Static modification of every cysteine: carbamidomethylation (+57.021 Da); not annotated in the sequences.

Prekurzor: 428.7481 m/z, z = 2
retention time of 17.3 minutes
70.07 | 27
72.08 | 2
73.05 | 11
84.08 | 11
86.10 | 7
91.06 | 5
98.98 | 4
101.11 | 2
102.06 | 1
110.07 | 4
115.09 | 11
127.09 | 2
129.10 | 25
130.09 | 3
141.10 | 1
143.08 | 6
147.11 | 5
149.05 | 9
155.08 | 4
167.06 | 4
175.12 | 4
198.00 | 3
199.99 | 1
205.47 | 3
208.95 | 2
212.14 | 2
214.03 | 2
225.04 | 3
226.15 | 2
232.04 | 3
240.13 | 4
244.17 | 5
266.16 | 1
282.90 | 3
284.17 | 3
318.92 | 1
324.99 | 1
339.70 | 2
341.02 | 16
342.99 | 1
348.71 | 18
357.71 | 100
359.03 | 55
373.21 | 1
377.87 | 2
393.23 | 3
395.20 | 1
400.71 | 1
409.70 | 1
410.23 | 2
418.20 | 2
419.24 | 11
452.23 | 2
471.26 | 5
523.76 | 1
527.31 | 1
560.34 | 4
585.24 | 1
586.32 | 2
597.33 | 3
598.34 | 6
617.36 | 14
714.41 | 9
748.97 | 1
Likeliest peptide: AAPGSTKPK 0.99
Chemical formula: C37H65N11O12
Calculated monoisotopic mass: 855.4814 Da
Cleavages seen: 6 of 8
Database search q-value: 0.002
Protein: Splicing factor, arginine/serine-rich 19 (SCAF1, Q9H7N4)
Protein positions: 890-898
Taxon: Homo sapiens
Observed mass: 855.482 Da
Peak annotations:
ion	m/z
y7²⁺	357.71
Imm-P	70.07
y1-H2O	129.10
y7-H2O²⁺	348.71
y6	617.36
Imm-K-NH3	84.08
a2	115.09
y7	714.41
b2	143.08
y2	244.17
y1	147.11
internal PGSTK	471.26
internal PG	155.08
b3	240.13
y5	560.34
y1-NH3	130.09
y8²⁺	393.23
internal PG-CO	127.09
a3	212.14
Imm-K	101.11
y2-H2O	226.15

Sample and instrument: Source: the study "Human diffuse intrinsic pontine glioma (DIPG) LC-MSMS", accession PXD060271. Source species: Homo sapiens. The study examines how H3.3K27M oncohistones drive CREB5/ID1 expression to sustain stem-like states in diffuse intrinsic pontine glioma (DIPG) cells, and how CREB5 works with the chromatin remodeler BRG1. This dataset is an anti-Flag immunoprecipitation mass spectrometry experiment in DIPG cells, comparing a Flag-tagged bait with an empty vector control. Protein cleavage by trypsin. Acquired on Q Exactive HF with HCD.